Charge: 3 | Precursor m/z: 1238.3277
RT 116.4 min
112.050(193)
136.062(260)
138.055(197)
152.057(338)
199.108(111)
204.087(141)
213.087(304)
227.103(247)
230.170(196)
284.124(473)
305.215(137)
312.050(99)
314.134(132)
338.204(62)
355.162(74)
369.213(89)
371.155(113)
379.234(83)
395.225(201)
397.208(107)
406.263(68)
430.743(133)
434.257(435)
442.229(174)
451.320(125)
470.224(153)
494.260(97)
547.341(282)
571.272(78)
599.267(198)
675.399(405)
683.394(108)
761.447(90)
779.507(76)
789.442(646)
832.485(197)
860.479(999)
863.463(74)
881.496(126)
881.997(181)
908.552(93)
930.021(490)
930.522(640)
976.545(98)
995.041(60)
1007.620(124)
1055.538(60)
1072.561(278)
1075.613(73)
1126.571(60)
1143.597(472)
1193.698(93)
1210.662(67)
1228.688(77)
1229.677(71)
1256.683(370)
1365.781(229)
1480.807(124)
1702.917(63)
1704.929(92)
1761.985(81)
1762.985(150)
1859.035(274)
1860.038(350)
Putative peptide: (tmtpro)-ELQNAPDAIPESGVEPPALDTAWVEATRK(tmtpro)
Probability: 99%
Mods: a TMTpro tag on the N-terminus and a TMTpro tag on K29 | Chemical formula: C152[13C]14H264N38[15N]4O53 | Calculated monoisotopic mass: 3711.9605 Da | Matched intensity: 78% | Protein's organism: Homo sapiens | Stretches of unproven order: P6-D7, P10-E15, P17-L19, T21-A22, A26-R28
Matched peaks:
112.050(193) unknown
136.062(260) unknown
138.055(197) unknown
152.057(338) unknown
199.108(111) int(PE-CO)
204.087(141) unknown
213.087(304) int(PD)
227.103(247) int(PE)
230.170(196) unknown
284.124(473) int(APD)
305.215(137) cleaved tag
312.050(99) unknown
314.134(132) int(PES)
338.204(62) unknown
355.162(74) int(APDA)
369.213(89) unknown
371.155(113) int(PESG)
379.234(83) int(PPAL)
395.225(201) unknown
397.208(107) int(PDAI)
406.263(68) a1
430.743(133) unknown
434.257(435) b1
442.229(174) unknown
451.320(125) y1
470.224(153) int(PESGV)
494.260(97) int(PDAIP)
547.341(282) b2
571.272(78) unknown
599.267(198) int(PESGVE)
675.399(405) b3
683.394(108) y9^2
761.447(90) a4
779.507(76) y4
789.442(646) b4
832.485(197) a5
860.479(999) b5
863.463(74) unknown
881.496(126) y13^2
881.997(181) y13^2 M+1
908.552(93) y5
930.021(490) y14^2
930.522(640) y14^2 M+1
976.545(98) unknown
995.041(60) unknown
1007.620(124) y6
1055.538(60) b7-NH3
1072.561(278) b7
1075.613(73) unknown
1126.571(60) b8-NH3
1143.597(472) b8
1193.698(93) y7
1210.662(67) unknown
1228.688(77) a9
1229.677(71) unknown
1256.683(370) b9
1365.781(229) y9
1480.807(124) y10
1702.917(63) unknown
1704.929(92) unknown
1761.985(81) y13
1762.985(150) y13 M+1
1859.035(274) y14
1860.038(350) y14 M+1

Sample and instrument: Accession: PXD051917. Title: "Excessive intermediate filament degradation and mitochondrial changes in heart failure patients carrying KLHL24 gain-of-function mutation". Sampled organism(s): Homo sapiens. Enzymatic digestion was performed using trypsin. Mass spectrometer Orbitrap Exploris 480, fragmentation HCD.